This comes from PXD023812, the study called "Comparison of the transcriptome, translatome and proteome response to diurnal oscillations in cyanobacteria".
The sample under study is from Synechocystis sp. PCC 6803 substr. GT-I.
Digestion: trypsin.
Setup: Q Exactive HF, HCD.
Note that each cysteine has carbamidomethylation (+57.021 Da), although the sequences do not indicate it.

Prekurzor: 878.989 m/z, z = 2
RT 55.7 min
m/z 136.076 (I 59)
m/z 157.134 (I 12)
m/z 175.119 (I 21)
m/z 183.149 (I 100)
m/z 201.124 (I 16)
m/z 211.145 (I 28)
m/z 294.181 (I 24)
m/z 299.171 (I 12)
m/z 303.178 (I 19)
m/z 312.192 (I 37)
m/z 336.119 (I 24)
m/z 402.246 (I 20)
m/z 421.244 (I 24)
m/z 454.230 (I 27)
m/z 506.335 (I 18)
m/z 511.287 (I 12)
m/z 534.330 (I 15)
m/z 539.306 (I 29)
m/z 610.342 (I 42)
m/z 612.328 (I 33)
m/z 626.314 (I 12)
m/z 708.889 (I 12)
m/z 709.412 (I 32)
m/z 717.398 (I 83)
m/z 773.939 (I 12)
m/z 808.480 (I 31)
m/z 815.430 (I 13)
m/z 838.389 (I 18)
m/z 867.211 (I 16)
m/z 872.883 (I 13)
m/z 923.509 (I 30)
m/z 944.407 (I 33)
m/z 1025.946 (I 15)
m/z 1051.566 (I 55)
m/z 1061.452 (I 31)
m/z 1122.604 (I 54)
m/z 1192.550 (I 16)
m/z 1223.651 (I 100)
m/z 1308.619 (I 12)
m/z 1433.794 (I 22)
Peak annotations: y(11)+ at 1223.651, internal LP-CO at 183.149, y(13)++ at 717.398, y(9)+ at 1051.566, y(10)+ at 1122.604, y(5)+ at 610.342, internal PIT at 312.192, y(11)++ at 612.328, y(6)+ at 709.412, y(7)+ at 808.480, y(8)+ at 923.509, y(4)+ at 539.306, internal LP at 211.145, internal PIT-H2O at 294.181, b(4)+ at 421.244, y(13)+ at 1433.794, y(1)+ at 175.119, y(3)+ at 402.246, y(2)+ at 303.178, a(5)+ at 506.335, b(5)+ at 534.330, internal PITAQ at 511.287, y(13)-NH3++ at 708.889, y(14)++ at 773.939, internal PITAQD at 626.314
Top hit: [-17.0265]-QVLPITAQDVVAHVQR - 99%
PTMs: cyclisation to pyroglutamate on the N-terminus; Matched intensity: 73%; Cleavages seen: 14 of 15; From protein: 7-beta-(4-carbaxybutanamido)cephalosporanic acid acylase (slr0378, Q55592); Species: Synechocystis sp.; Observed mass: 1755.963 Da; Stretches of unproven order: Q1-V2